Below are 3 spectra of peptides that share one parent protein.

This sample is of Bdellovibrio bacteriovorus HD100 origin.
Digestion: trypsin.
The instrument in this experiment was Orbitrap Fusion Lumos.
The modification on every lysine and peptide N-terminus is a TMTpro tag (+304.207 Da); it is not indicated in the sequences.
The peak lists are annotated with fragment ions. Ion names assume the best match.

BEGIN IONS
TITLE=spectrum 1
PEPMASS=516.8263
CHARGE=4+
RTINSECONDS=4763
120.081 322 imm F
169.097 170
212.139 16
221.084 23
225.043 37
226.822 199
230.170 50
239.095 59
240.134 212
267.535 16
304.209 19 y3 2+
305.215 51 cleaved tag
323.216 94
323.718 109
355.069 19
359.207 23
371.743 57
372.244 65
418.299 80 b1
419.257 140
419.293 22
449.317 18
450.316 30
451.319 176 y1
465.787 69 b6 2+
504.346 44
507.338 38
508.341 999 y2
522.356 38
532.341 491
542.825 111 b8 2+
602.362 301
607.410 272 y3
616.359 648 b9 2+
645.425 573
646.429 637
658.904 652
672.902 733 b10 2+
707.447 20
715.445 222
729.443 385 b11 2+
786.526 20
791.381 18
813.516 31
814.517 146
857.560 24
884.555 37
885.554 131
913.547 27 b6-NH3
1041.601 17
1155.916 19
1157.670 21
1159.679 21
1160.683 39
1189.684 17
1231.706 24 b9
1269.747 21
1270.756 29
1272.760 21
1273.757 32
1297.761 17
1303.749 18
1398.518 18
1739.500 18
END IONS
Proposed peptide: IGAEVRPGFILVGK, 95%

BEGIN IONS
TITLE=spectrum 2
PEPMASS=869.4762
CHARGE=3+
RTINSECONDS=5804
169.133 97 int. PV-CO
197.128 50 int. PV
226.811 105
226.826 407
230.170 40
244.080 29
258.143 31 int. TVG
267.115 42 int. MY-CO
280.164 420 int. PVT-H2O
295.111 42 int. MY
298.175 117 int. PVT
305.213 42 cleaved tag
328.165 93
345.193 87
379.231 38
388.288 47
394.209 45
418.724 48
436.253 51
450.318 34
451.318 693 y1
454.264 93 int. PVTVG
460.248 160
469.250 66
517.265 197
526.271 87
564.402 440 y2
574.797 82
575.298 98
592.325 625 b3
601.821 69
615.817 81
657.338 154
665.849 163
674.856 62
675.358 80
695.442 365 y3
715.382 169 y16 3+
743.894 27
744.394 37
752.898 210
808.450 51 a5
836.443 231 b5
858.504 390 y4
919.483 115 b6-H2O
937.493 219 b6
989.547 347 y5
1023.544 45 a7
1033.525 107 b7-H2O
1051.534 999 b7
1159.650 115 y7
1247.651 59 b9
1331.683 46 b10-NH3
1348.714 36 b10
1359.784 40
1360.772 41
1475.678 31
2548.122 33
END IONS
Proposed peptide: TGEPFTNPVTVGIMYMLK, 99%

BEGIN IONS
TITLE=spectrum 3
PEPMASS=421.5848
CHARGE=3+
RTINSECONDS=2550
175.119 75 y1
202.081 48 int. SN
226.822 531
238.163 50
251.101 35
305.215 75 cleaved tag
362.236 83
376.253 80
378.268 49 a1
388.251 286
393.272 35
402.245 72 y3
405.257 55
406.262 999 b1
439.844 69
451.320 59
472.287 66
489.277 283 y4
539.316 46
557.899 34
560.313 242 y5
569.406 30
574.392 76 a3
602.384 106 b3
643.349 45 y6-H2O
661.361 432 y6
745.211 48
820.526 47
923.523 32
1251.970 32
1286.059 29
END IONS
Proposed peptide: TPVTASNIR, 99%

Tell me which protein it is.
DNA-directed RNA polymerase subunit beta (rpoB, Q6MJ09).

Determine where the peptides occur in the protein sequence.
TPVTASNIR (14-22), IGAEVRPGFILVGK (895-908), TGEPFTNPVTVGIMYMLK (1254-1271).

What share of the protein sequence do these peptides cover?
41 of its 1412 residues (3%).